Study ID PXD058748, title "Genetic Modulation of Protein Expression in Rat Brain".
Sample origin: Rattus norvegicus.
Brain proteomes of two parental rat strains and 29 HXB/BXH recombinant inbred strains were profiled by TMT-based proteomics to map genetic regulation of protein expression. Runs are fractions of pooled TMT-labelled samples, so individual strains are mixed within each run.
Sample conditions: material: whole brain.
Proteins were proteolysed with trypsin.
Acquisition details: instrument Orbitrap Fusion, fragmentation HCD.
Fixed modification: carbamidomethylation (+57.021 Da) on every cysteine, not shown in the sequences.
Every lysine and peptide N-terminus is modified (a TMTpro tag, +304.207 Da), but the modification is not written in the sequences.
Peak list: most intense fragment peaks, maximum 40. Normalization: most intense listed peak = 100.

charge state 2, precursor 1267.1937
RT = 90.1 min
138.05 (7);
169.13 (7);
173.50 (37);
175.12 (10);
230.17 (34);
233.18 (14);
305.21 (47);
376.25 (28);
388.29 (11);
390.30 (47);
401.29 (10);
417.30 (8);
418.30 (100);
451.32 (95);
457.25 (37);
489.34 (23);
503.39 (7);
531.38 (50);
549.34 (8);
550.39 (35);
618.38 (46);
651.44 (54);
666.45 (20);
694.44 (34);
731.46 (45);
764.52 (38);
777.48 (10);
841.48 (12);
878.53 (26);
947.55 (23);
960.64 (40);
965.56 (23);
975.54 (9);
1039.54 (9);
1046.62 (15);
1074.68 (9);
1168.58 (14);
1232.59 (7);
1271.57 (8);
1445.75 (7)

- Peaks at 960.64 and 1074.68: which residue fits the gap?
  The observed gap, 114.04, agrees with the residue mass of asparagine (N), 114.04.

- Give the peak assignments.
  intact tag	305.21
a1	390.30
b1	418.30
y1	451.32
a2	503.39
b2	531.38
y2	550.39
y3	651.44
a3	666.45
b3	694.44
y4	764.52
b4-CH4SO	777.48
b4	841.48
y6	960.64
b6-CH4SO	1039.54
y7	1074.68
b7-CH4SO	1168.58
b7	1232.59

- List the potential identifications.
  ILYM[+15.9949]M[+15.9949]DEINNPVLTVK
Posterior probability: 0.99

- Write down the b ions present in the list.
  b1, b2, b3, b4 and b7.

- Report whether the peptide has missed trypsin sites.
  No.

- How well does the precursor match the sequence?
  Against the calculated m/z of 1267.1987, the error is -4.0 ppm.

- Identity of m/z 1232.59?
  m/z 1232.59 is labelled b7, which refers to the first 7 residues (ILYMMDE), charge 1+.